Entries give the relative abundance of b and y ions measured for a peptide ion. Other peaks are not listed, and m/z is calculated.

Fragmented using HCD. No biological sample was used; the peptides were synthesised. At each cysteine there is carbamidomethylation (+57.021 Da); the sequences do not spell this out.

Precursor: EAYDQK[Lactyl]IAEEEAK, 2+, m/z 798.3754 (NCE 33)
147.113 4 y1
201.087 2 b2
218.150 3 y2
347.193 2 y3
364.150 1 b3
625.283 1 b10²⁺
991.473 1 b8
1120.516 100 b9
1249.558 69 b10

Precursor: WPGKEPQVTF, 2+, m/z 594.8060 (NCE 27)
166.086 100 y1
267.134 86 y2
284.139 12 b2
366.202 8 y3
412.208 13 b7²⁺
461.743 20 b8²⁺
494.261 7 y4
501.766 64 y9²⁺
512.267 33 b9²⁺
591.314 23 y5
823.410 18 b7
905.473 54 y8
922.478 47 b8
1002.525 62 y9
1023.526 14 b9

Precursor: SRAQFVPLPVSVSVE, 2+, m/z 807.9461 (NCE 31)
148.060 16 y1
244.140 1 b2
247.129 21 y2
334.161 11 y3
393.716 13 b7²⁺
433.229 3 y4
443.236 3 b4
450.259 13 b8²⁺
498.785 37 b9²⁺
520.261 3 y5
548.319 12 b10²⁺
590.305 9 b5
591.835 10 b11²⁺
641.369 2 b12²⁺
684.885 4 b13²⁺
689.373 72 b6
716.383 15 y7
786.426 2 b7
899.510 100 b8
926.519 6 y9
1025.588 1 y10
1095.631 23 b10
1182.663 9 b11
1281.731 12 b12
1368.763 7 b13

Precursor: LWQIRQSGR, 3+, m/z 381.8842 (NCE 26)
175.119 2 y1
300.171 3 b2
302.170 2 y5²⁺
319.172 1 y3
358.712 9 y6²⁺
422.741 71 y7²⁺
447.231 2 y4
515.781 100 y8²⁺

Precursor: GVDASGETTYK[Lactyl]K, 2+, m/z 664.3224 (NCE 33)
147.113 93 y1
157.097 83 b2
272.124 100 b3
343.161 17 b4
347.229 81 y2
510.292 36 y3
611.340 25 y4
712.388 45 y5
898.452 58 y7
985.484 91 y8
1056.521 54 y9
1171.548 46 y10

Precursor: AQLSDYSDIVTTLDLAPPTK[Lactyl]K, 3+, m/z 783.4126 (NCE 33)
147.113 13 y1
200.103 30 b2
313.187 8 b3
321.695 7 y5²⁺
347.229 6 y2
400.219 3 b4
448.277 2 y3
515.246 2 b5
545.329 14 y4
642.382 100 y5
678.309 3 b6
713.419 15 y6
826.503 3 y7
880.368 7 b8
941.530 9 y8
993.452 5 b9
1054.614 2 y9
1092.521 3 b10
1256.710 2 y11

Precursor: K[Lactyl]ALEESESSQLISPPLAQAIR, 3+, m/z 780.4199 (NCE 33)
175.119 15 y1
272.160 11 b2
288.203 2 y2
359.240 2 y3
384.740 12 y7²⁺
385.245 14 b3
430.206 2 b7²⁺
433.266 48 y8²⁺
473.722 6 b8²⁺
487.299 3 y4
514.287 6 b4
558.336 9 y5
637.809 5 b11²⁺
643.330 10 b5
671.420 5 y6
694.351 2 b12²⁺
730.362 6 b6
768.473 34 y7
859.404 12 b7
865.525 97 y8
946.436 8 b8
952.557 100 y9
1065.641 40 y10
1161.527 16 b10
1178.726 6 y11
1274.611 7 b11

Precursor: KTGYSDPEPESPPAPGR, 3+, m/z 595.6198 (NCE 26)
249.145 6 y5²⁺
297.672 100 y6²⁺
329.193 7 y3
341.188 16 y7²⁺
375.177 7 b7²⁺
400.230 3 y4
439.698 3 b8²⁺
450.235 3 b4
454.235 84 y9²⁺
488.225 5 b9²⁺
497.283 53 y5
537.267 1 b5
552.746 6 b10²⁺
567.283 1 y11²⁺
594.336 69 y6
644.788 3 b12²⁺
652.294 31 b6
681.368 39 y7
749.346 7 b7
810.410 7 y8
878.389 100 b8
907.463 28 y9
1104.484 16 b10
1191.516 24 b11

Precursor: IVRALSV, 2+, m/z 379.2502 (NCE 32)
118.086 69 y1
205.118 60 y2
213.160 8 b2
220.653 4 b4²⁺
369.261 38 b3
440.298 59 b4
545.341 90 y5
553.382 76 b5
640.414 68 b6
644.409 100 y6

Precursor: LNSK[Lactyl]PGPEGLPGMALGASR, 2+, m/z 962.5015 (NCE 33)
175.119 83 y1
228.134 45 b2
315.166 22 b3
705.364 25 y15²⁺
705.371 25 y7
859.445 100 y9
1312.668 36 y14
1409.721 75 y15

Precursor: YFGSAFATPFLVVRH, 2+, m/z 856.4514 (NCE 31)
156.077 8 y1
311.139 22 b2
312.178 7 y2
368.160 11 b3
411.246 8 y3
455.193 7 b4
484.787 2 y8²⁺
510.315 12 y4
526.230 9 b5
593.840 4 y10²⁺
623.399 6 y5
701.385 2 y13²⁺
744.335 4 b7
774.920 6 y14²⁺
867.520 100 y7
968.568 49 y8
1039.605 56 y9
1186.673 49 y10
1257.710 20 y11
1344.742 5 y12
1401.764 27 y13

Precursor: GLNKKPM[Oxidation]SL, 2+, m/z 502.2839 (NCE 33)
132.102 14 y1
171.113 55 b2
219.134 34 y2
285.156 14 b3
366.169 6 y3
413.251 7 b4
417.231 57 y7²⁺
436.737 3 b8²⁺
463.222 100 y4
473.773 12 y8²⁺
541.346 17 b5
591.317 54 y5
719.412 40 y6
785.434 7 b7
833.455 70 y7

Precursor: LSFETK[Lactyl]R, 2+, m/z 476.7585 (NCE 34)
175.119 24 y1
201.123 4 b2
303.166 1 y4²⁺
348.192 10 b3
375.235 1 y2
476.283 3 y3
605.325 100 y4
752.394 52 y5
839.426 2 y6